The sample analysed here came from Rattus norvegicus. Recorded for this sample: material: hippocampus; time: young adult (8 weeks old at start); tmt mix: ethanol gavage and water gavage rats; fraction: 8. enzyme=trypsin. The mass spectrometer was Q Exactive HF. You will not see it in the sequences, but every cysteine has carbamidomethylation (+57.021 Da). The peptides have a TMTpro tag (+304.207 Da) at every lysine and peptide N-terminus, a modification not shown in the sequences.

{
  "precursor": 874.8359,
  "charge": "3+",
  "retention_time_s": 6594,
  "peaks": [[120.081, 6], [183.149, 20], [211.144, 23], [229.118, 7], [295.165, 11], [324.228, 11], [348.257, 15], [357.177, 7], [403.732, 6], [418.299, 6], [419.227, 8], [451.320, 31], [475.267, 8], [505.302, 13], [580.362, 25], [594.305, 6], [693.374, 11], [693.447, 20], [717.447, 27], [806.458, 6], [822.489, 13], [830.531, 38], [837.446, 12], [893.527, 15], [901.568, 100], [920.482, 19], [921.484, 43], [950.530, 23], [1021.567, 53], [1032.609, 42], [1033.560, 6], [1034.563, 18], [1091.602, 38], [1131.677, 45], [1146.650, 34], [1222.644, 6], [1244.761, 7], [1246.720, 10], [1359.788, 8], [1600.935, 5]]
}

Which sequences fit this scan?
ILGELAMVLDQIEAELEK 99%

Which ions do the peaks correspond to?
internal-LD = 229.118 | internal-LDQ = 357.177 | b1 = 418.299 | y1 = 451.320 | y2 = 580.362 | y3 = 693.447 | b4 = 717.447 | y4 = 822.489 | b5 = 830.531 | y5 = 893.527 | b6 = 901.568 | b7 = 1032.609 | b8 = 1131.677 | b9 = 1244.761 | b10 = 1359.788 | b12 = 1600.935

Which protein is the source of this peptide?
Ganglioside-induced differentiation-associated protein 1-like 1 (Gdap1l1, B4F774), residues 240 to 257.

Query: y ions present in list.
y1, y2, y3, y4 and y5.